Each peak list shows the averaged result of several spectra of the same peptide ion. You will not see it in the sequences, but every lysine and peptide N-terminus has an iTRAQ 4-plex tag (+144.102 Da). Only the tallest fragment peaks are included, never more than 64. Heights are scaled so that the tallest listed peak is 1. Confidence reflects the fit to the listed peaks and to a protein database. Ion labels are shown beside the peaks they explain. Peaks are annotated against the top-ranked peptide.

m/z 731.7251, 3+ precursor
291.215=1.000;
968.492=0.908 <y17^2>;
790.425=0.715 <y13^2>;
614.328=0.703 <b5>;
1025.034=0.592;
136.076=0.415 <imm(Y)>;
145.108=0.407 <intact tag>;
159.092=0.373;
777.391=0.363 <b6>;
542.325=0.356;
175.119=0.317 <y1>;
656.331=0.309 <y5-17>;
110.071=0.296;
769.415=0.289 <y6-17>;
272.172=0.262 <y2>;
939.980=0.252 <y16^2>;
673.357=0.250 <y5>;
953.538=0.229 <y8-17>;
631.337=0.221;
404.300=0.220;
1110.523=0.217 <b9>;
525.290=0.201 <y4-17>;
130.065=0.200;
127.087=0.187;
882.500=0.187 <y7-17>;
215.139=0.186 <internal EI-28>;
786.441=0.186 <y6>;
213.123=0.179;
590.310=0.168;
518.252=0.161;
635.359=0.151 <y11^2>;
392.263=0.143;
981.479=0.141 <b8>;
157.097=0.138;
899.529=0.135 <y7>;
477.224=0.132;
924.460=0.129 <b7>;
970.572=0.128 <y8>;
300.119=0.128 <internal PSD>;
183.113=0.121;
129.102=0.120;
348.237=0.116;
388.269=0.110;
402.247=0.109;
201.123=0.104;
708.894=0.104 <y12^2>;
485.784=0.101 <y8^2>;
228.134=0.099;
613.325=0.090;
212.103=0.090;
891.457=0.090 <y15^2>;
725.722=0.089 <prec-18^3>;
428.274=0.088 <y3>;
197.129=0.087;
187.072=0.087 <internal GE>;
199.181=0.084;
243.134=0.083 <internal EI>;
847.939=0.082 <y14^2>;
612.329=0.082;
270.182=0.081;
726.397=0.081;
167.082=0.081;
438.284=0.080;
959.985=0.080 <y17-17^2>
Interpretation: LGPSDYFGEIALLMNRPR, 0.99
Modifications: only the fixed ones; Monoisotopic mass: 2192.1534 Da; Matched intensity: 58%; Cleavages seen: 16 of 17

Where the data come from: Sample: Plasmodium falciparum. Fragmented using HCD.